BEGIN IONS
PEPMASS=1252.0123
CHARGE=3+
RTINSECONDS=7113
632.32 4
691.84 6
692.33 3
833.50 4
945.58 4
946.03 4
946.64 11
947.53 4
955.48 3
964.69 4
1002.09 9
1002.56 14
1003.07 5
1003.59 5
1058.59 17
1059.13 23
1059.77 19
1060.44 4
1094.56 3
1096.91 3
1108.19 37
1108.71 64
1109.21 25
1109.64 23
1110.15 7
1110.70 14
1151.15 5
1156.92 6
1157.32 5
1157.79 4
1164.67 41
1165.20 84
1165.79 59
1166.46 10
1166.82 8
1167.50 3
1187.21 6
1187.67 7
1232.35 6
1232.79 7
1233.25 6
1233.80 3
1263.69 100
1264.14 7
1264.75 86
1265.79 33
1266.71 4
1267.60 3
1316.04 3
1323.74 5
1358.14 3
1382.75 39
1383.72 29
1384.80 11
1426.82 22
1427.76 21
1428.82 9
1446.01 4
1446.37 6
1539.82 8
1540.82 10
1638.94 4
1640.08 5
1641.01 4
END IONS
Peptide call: (+304.21)-FQEPPHGVADPPELALLVLYPGPGPGPEVTVTR, 90%
Theoretical neutral mass: 3753.0102 Da | Protein match: Muellerian-inhibiting factor (AMH, A0A5F8A0I7) | Position in protein: 148-180 | Species: Macaca mulatta
Peak annotations:
  955.48 y9
  1109.64 y11
  1166.46 y12
  1263.69 y13
  632.32 y13 2+
  1539.82 y15
  1638.94 y16
  1382.75 b10
  691.84 b10 2+
  1002.09 b16 2+
  1058.59 b17 2+
  1108.19 b18 2+
  1164.67 b19 2+
  1640.08 b29 2+
  1383.72 b10 M+1

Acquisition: Species of origin: Macaca mulatta. Sample conditions: run type: fraction series; material: seminal fluid; mixed conditions: pre-THC, moderate THC, heavy THC and post-discontinuation samples plus pooled reference. Proteolysis was carried out with trypsin. Instrument for these spectra: Orbitrap Fusion. Fragment tolerance: 0.5 m/z.